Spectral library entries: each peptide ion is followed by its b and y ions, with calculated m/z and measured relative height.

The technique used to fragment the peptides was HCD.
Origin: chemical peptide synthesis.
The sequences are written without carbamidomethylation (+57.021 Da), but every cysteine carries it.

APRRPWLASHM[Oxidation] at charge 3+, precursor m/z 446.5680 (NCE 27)
166.0532 44 y1
241.1533 5 b4 2+
303.1122 4 y2
390.1442 2 y3
429.2024 1 y7 2+
461.1813 4 y4
474.7800 4 b8 2+
481.2994 2 b4
518.2960 49 b9 2+
574.2654 3 y5
586.8254 100 b10 2+
857.3975 1 y7
1035.5847 1 b9

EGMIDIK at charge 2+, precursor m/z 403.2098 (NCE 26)
147.1128 43 y1
187.0713 4 b2
244.6576 2 y4 2+
260.1969 77 y2
310.1778 6 y5 2+
318.1118 2 b3
338.6885 1 y6 2+
375.2238 100 y3
488.3079 50 y4
546.2228 1 b5
619.3484 14 y5
676.3698 9 y6

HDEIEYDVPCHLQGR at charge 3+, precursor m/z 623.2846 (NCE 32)
175.1190 4 y1
232.1404 8 y2
253.0931 27 b2
305.6746 13 y5 2+
312.6348 1 b5 2+
360.1990 15 y3
382.1357 13 b3
385.6899 12 y6 2+
394.1665 2 b6 2+
434.2163 100 y7 2+
473.2831 19 y4
483.7505 29 y8 2+
495.2198 21 b4
501.2142 1 b8 2+
541.2640 1 y9 2+
610.3420 28 y5
622.7957 8 y10 2+
624.2624 34 b5
687.3170 4 y11 2+
698.2853 2 b11 2+
743.8590 2 y12 2+
770.3726 21 y6
787.3257 9 b6
808.3803 3 y13 2+
865.8938 6 y14 2+
867.4254 93 y7
902.3527 68 b7
966.4938 5 y8
1001.4211 17 b8
1081.5208 6 y9
1244.5841 3 y10
1258.5045 2 b10
1373.6267 2 y11

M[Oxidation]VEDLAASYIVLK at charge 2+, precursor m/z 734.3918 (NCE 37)
147.1128 50 y1
247.1111 100 b2
260.1969 66 y2
359.2653 57 y3
376.1537 52 b3
472.3493 29 y4
491.1806 45 b4
604.2647 7 b5
635.4127 17 y5
675.3018 6 b6
722.4447 29 y6
793.4818 38 y7
864.5189 56 y8
977.6030 14 y9
1092.6299 22 y10
1221.6725 29 y11
1320.7410 5 y12

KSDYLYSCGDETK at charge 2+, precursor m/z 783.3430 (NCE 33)
147.1128 38 y1
216.1343 13 b2
248.1605 43 y2
331.1612 32 b3
377.2031 24 y3
492.2300 11 y4
494.2245 17 b4
549.2515 28 y5
607.3086 27 b5
709.2821 36 y6
770.3719 25 b6
796.3141 78 y7
857.4039 10 b7
959.3775 100 y8
1017.4346 6 b8
1072.4615 43 y9
1074.4561 4 b9
1189.4830 26 b10
1235.5249 26 y10
1318.5256 14 b11
1350.5519 25 y11
1419.5732 13 b12
1437.5839 40 y12

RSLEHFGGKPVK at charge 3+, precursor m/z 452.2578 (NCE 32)
147.1128 49 y1
312.1666 82 b5 2+
343.2340 23 y3
357.2245 7 b3
366.7238 7 y7 2+
385.7008 16 b6 2+
414.2116 12 b7 2+
442.7223 7 b8 2+
486.2671 100 b4
506.7698 46 b9 2+
555.2961 16 b10 2+
585.3719 51 y6
604.8304 28 b11 2+
623.3260 59 b5
732.4403 38 y7
884.4373 8 b8
1012.5323 8 b9

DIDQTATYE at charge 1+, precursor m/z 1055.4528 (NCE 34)
148.0604 5 y1
229.1183 100 b2
311.1237 52 y2
344.1452 67 b3
412.1714 10 y3
472.2038 30 b4
483.2086 3 y4
573.2515 53 b5
584.2562 3 y5
644.2886 13 b6
712.3148 1 y6
745.3363 6 b7
827.3417 1 y7

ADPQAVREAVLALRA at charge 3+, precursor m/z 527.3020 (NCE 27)
187.0713 15 b2
430.2773 14 y4
434.2196 6 b8 2+
584.8617 12 y11 2+
648.8909 14 y12 2+
697.4174 100 y13 2+
713.4669 6 y7
754.9308 4 y14 2+
867.4319 6 b8

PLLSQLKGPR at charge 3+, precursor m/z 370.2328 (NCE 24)
175.1190 2 y1
211.1441 12 b2
229.1477 2 y4 2+
272.1717 2 y2
285.6897 1 y5 2+
324.2282 3 b3
329.1932 29 y3
349.7190 4 y6 2+
393.2350 33 y7 2+
411.2602 1 b4
419.2633 1 b8 2+
449.7771 100 y8 2+
457.2881 20 y4
506.3191 73 y9 2+
539.3188 4 b5
570.3722 11 y5
652.4028 1 b6
698.4308 5 y6
785.4628 15 y7
837.5193 1 b8
898.5469 1 y8

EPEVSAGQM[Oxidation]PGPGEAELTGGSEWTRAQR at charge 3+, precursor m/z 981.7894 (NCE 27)
175.1190 4 y1
227.1026 5 b2
356.1452 6 b3
455.2137 5 b4
542.2457 2 b5
545.7731 2 y9 2+
574.2838 9 y10 2+
613.2828 2 b6
624.8076 5 y11 2+
681.3497 6 y12 2+
745.8710 3 y13 2+
781.3895 9 y14 2+
798.3629 4 b8
845.9108 4 y15 2+
922.9479 12 y17 2+
945.3982 7 b9
951.4587 11 y18 2+
999.9850 100 y19 2+
1073.5027 17 y20 2+
1099.4724 2 b11
1137.5320 4 y21 2+
1166.0427 23 y22 2+
1201.5613 12 y23 2+
1245.0773 15 y24 2+
1294.6116 2 y25 2+

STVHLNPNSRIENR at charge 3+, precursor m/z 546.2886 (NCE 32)
175.1190 4 y1
189.0870 12 b2
288.1554 1 b3
289.1619 14 y2
326.6743 1 b6 2+
387.7145 1 y6 2+
418.2045 2 y3
425.2143 12 b4
444.7359 1 y7 2+
475.7382 1 b9 2+
493.2623 21 y8 2+
531.2885 5 y4
538.2984 5 b5
550.2838 56 y9 2+
553.7887 1 b10 2+
606.8258 100 y10 2+
610.3307 1 b11 2+
652.3413 4 b6
674.8521 2 b12 2+
675.3553 82 y11 2+
724.8895 21 y12 2+
731.8735 1 b13 2+
775.4133 1 y13 2+
985.5174 1 y8
1099.5603 1 y9